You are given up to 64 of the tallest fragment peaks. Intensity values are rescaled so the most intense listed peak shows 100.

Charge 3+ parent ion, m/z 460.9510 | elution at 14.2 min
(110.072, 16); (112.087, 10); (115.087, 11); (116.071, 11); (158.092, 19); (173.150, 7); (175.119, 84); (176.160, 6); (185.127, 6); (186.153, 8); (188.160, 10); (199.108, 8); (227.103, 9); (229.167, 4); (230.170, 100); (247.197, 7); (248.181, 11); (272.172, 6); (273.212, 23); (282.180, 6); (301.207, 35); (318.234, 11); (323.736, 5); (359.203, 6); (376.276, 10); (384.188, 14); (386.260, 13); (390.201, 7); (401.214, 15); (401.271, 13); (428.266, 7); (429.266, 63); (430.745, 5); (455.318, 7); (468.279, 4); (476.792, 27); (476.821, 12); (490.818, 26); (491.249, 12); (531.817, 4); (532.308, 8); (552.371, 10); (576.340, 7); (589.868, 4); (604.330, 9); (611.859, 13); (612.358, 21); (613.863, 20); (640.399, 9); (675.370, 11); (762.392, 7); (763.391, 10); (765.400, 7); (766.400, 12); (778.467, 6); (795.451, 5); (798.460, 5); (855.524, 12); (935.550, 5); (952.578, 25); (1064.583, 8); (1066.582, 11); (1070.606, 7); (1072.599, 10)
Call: (tmt)-AQPPK(tmt)PER
Match probability: 99%
Calculated monoisotopic mass: 1379.8291 Da | Cleavages seen: 5 of 7 | Taxon: Homo sapiens
Peak labels:
- 175.119: y1 +R
- 401.214: y3 +PE
- 855.524: y5 +PK(tmt)
- 428.266: y5++
- 952.578: y6 +P
- 476.792: y6++
- 301.207: b1 +(tmt)-A
- 429.266: b2 +Q
- 490.818: b5++ +PPK(tmt)
- 158.092: y1-NH3
- 384.188: y3-NH3
- 935.550: y6-NH3
- 468.279: y6-NH3++
- 531.817: y7-H2O++
- 532.308: y7-NH3++
- 273.212: a1
- 401.271: a2
- 199.108: PE-CO internal
- 227.103: PE internal
- 455.318: PK(tmt) internal
- 552.371: PPK(tmt) internal
- 778.467: PPK(tmt)PE internal
- 112.087: imm(R-NH3)
- 230.170: intact tag

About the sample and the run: Species: Homo sapiens. Conditions of this sample: run type: fraction series; material: cells; fraction: 4. The peptides result from digestion with trypsin. These are HCD spectra acquired on Q Exactive HF.